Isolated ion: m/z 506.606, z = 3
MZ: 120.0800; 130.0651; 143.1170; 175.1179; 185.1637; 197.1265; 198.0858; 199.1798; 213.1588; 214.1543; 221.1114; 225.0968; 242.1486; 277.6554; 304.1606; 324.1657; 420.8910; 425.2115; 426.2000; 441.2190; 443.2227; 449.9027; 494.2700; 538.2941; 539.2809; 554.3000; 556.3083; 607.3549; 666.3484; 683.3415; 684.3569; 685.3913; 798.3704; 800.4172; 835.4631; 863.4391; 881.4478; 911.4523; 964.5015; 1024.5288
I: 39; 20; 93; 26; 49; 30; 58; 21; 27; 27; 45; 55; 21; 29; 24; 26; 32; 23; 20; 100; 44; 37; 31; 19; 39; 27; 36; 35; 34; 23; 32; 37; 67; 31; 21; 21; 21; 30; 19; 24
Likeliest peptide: GISHVIIDEIHER
Match probability: 0.99
Other candidates: -
Mods: none; Molecular formula: C66H108N20O21; Theoretical neutral mass: 1516.7998 Da; Source protein: ATP-dependent RNA helicase A (rha-1, Q22307); Protein's organism: Caenorhabditis elegans
Identified fragments:
a(2): 143.1170
y(1): 175.1179
internal VI-CO: 185.1637
internal VI: 213.1588
y(3)++: 221.1114
internal SH: 225.0968
y(4)++: 277.6554
y(2): 304.1606
internal SHV: 324.1657
y(10)+++: 420.8910
y(3): 441.2190
y(11)+++: 449.9027
b(5): 494.2700
y(4): 554.3000
b(6): 607.3549
y(5): 683.3415
y(6): 798.3704
b(8): 835.4631
y(7): 911.4523
b(9): 964.5015
y(8): 1024.5288

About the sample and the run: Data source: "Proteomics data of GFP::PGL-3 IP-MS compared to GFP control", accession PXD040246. Derived from Caenorhabditis elegans. Recorded for this sample: material: embryos; treatment: heat stress (26 °C); extract: GFP-Trap immunoprecipitation. Digest: trypsin. Mass spectrometer Orbitrap Exploris 480, fragmentation HCD.